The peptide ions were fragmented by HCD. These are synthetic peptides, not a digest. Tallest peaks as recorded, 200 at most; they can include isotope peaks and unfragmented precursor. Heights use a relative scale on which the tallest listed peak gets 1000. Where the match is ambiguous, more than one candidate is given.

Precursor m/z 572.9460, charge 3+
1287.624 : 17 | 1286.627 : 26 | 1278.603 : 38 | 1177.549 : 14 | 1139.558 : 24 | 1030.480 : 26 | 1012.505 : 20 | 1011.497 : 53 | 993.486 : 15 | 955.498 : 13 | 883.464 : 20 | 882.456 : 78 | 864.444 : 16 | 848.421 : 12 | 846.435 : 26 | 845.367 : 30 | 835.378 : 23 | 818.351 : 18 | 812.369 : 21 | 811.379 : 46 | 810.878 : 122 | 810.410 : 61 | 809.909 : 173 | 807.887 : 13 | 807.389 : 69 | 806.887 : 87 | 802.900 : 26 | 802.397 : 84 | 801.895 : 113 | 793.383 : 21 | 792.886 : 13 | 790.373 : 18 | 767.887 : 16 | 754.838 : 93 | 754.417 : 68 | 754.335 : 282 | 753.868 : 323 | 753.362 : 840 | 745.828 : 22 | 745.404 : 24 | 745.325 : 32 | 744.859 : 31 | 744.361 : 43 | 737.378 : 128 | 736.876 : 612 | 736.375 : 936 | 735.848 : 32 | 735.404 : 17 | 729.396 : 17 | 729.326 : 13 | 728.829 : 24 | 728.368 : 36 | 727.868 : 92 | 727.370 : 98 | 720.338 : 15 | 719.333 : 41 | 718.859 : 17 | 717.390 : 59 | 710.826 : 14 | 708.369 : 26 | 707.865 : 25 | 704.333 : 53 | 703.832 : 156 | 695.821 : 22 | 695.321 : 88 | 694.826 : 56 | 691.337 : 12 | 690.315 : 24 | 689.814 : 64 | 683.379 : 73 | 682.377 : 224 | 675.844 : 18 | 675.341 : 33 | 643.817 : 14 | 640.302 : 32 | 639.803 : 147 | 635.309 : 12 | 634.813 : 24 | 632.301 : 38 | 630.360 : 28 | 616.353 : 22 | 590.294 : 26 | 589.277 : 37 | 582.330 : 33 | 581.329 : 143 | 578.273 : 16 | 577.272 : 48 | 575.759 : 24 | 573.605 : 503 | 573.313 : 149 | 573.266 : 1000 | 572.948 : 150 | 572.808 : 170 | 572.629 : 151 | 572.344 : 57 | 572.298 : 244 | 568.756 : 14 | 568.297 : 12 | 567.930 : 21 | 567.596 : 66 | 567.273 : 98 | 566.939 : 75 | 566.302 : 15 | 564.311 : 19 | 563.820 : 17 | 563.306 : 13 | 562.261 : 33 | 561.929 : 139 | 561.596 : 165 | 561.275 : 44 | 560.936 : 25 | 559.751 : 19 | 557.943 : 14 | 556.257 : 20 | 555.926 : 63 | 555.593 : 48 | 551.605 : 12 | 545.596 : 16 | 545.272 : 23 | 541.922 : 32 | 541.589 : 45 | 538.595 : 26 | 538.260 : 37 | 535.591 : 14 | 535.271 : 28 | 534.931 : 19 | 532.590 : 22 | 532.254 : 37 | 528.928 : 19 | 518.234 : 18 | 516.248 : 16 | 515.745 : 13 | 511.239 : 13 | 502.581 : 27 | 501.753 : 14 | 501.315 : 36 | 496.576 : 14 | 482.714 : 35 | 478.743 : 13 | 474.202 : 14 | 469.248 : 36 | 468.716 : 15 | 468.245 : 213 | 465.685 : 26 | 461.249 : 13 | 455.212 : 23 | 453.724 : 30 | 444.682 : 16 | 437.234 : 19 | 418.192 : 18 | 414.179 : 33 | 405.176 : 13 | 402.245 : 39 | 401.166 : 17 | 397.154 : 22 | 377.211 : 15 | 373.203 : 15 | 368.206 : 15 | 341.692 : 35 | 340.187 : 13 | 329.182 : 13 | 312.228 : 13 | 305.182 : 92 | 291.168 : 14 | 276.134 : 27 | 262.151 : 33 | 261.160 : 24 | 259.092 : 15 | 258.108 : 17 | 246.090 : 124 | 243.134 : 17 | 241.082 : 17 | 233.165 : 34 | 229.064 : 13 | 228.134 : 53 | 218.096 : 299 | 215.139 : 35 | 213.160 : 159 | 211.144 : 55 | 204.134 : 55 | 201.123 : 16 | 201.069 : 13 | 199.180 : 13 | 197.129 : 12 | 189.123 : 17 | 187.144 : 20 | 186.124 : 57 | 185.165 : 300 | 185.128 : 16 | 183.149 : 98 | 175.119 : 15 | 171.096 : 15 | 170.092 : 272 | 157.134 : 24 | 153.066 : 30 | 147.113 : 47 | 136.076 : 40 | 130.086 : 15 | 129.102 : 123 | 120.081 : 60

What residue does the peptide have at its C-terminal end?
K, lysine.

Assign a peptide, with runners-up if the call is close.
NMGKFQEEATIYTGK, 99%

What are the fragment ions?
  147.11 y1
  204.13 y2
  305.18 y3
  468.25 y4
  581.33 y5
  291.17 y5²⁺
  682.38 y6
  341.69 y6²⁺
  377.21 y7²⁺
  882.46 y8
  1011.50 y9
  1139.56 y10
  1286.63 y11
  643.82 y11²⁺
  707.87 y12²⁺
  736.38 y13²⁺
  801.90 y14²⁺
  534.93 y14³⁺
  246.09 b2
  835.38 b7
  418.19 b7²⁺
  482.71 b8²⁺
  518.23 b9²⁺
  568.76 b10²⁺
  129.10 y1-H2O
  130.09 y1-NH3
  186.12 y2-H2O
  735.40 y7-H2O
  368.21 y7-H2O²⁺
  864.44 y8-H2O
  993.49 y9-H2O
  561.28 y10-H2O²⁺
  634.81 y11-H2O²⁺
  727.37 y13-H2O²⁺
  792.89 y14-H2O²⁺
  793.38 y14-NH3²⁺
  229.06 b2-NH3
  414.18 b4-NH3
  818.35 b7-NH3
  474.20 b8-NH3²⁺
  559.75 b10-H2O²⁺
  218.10 a2
  566.94 precursor-H2O³⁺
  567.27 precursor-NH3³⁺
  572.95 precursor³⁺
  405.18 int FQE
  461.25 int GKFQ
  120.08 imm(F)
  136.08 imm(Y)
  469.25 y4 iso1
  582.33 y5 iso1
  635.31 y11-H2O²⁺ iso1
  683.38 y6 iso1
  708.37 y12²⁺ iso1
  727.87 y13-H2O²⁺ iso1
  728.37 y13-H2O²⁺ iso2
  736.88 y13²⁺ iso1
  737.38 y13²⁺ iso2
  802.40 y14²⁺ iso1
  802.90 y14²⁺ iso2
  883.46 y8 iso1
  1012.51 y9 iso1
  1287.62 y11 iso1